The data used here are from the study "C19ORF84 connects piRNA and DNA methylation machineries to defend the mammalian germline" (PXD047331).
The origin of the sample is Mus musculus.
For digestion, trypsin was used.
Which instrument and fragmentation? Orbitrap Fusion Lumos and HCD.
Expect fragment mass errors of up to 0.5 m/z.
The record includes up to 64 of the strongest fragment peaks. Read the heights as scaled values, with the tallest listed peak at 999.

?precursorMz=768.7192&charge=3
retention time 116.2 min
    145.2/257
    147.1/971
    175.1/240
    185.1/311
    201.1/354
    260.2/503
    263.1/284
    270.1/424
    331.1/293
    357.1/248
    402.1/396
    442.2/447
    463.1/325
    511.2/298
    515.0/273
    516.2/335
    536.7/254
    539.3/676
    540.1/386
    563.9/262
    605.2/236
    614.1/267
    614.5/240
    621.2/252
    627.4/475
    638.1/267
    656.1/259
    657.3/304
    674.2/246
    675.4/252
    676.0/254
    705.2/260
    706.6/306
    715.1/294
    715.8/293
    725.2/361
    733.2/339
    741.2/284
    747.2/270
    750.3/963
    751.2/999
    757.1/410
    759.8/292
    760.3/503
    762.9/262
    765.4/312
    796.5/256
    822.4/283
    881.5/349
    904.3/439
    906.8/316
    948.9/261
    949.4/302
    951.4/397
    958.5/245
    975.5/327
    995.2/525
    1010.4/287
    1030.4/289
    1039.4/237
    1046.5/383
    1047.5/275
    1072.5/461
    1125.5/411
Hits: {"TLHQGDGLEC(cam)M(ox)AM(ox)TIQILLK": "90%"}
Mods: carbamidomethylation on C10, oxidation on M11 and oxidation on M13 | Chemical formula: C97H166N26O32S3 | Monoisotopic mass: 2303.1324 Da | Mass error: +1.5 ppm | Intensity explained: 16%
Peak identities: 147.1 [y1]; 260.2 [y2]; 951.4 [b9]; 1046.5 [y9]; 975.5 [y8]; 822.4 [b8]; 1047.5 [y9 isotope]; 762.9 [precursor-H2O+++]; 958.5 [y8-NH3]